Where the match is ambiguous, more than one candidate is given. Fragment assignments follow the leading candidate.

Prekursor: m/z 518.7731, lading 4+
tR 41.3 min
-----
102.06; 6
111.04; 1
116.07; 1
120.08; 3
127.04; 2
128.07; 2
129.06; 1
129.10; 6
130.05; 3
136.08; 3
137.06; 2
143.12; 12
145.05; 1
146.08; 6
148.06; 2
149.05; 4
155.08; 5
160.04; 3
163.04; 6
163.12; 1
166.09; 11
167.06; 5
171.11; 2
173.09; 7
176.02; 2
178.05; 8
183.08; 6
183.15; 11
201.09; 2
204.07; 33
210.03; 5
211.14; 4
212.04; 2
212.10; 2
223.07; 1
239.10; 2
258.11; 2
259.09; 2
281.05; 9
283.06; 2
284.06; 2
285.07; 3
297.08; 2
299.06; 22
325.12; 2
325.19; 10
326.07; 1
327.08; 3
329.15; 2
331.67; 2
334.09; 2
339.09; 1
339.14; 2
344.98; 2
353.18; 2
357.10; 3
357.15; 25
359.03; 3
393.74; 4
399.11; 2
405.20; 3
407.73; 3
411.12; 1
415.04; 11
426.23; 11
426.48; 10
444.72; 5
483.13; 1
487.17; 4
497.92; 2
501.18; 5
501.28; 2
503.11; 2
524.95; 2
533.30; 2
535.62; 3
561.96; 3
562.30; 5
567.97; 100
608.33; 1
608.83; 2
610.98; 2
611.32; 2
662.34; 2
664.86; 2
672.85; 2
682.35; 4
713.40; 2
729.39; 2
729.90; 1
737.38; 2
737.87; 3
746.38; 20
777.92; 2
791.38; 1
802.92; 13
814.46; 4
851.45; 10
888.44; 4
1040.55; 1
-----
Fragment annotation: y1+ +E (148.06) | y3+ +KE (405.20) | y4+ +K (533.30) | y5+ +E (662.34) | y5++ (331.67) | y6+ +E (791.38) | y7+ +P (888.44) | y7++ (444.72) | y11++ (682.35) | y12++ +Q (746.38) | y12+++ (497.92) | y13++ +L (802.92) | y13+++ (535.62) | y14++ +P (851.45) | y14+++ (567.97) | b2+ +EA (201.09) | b3+ +G (258.11) | y1-H2O+ (130.05) | y2-H2O+ (259.09) | y12-NH3++ (737.87) | b2-H2O+ (183.08) | b4-H2O+ (353.18) | a1+ (102.06) | a2+ (173.09) | Imm-Y (136.08)
Interpretation: EAGLPLQVRGYPEEKKEE - 99%
Modifications: none
Chemical formula: C91H146N24O31
Explained intensity: 39%
Backbone bonds with an ion: 12 of 17
Precursor neutral mass: 2071.063 Da
Residues whose order the peaks leave open: E1-A2, V8-Y11, K16-E17

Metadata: This one is from Homo sapiens. Sample conditions: genotype: CPE knockout. The analysis was done without digesting the sample with a protease. Acquired on Orbitrap Exploris 480.